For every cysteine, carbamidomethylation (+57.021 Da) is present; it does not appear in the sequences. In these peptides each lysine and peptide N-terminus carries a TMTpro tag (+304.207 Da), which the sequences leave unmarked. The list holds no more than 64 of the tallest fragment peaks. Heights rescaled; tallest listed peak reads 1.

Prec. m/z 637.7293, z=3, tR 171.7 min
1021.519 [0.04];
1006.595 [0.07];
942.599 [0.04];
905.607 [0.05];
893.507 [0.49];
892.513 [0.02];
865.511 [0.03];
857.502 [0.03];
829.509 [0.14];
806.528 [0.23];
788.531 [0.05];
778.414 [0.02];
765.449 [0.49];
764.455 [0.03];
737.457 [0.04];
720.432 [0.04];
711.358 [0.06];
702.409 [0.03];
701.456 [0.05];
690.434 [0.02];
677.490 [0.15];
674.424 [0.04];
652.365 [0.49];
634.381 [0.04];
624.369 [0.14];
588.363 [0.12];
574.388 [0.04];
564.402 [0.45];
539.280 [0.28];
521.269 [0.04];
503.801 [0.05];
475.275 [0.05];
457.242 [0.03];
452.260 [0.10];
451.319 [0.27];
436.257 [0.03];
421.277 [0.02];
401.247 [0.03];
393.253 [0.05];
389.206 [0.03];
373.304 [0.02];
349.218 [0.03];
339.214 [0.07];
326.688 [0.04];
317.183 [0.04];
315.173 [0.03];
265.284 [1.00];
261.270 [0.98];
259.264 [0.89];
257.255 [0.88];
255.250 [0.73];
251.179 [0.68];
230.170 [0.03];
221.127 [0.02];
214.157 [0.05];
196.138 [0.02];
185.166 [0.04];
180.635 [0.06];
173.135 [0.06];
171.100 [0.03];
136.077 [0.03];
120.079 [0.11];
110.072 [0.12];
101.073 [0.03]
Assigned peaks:
451.319: y(1) +K
564.402: y(2) +L
677.490: y(3) +I
806.528: y(4) +E
905.607: y(5) +V
539.280: b(2) +M[+15.9949]S
652.365: b(3) +L
765.449: b(4) +L
893.507: b(5) +Q
1006.595: b(6) +L
521.269: b(2)-H2O
588.363: b(3)-CH4SO
829.509: b(5)-CH4SO
942.599: b(6)-CH4SO
624.369: a(3)
737.457: a(4)
865.511: a(5)
Hits:
#1 M[+15.9949]SLLQLVEILK (prob. 99%)
Calculated mass: 1910.1772 Da; Explained intensity: 34%; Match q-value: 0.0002; Protein: Unconventional myosin-Ic (Myo1c, A0A8C2M4C8); Location: 606-616; Taxon: Cricetulus griseus; Neutral mass: 1910.166 Da; Order not shown by the fragments: M1-S2

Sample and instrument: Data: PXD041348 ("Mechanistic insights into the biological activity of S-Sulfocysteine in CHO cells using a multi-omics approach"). organism=Cricetulus griseus. Sample conditions: run type: fraction series; strain: CHO-K1 GS; material: cells; extract: tryptic peptides, high pH reversed-phase fraction; fraction: fraction 4. The peptides come from proteins digested with trypsin. Instrument: timsTOF Pro.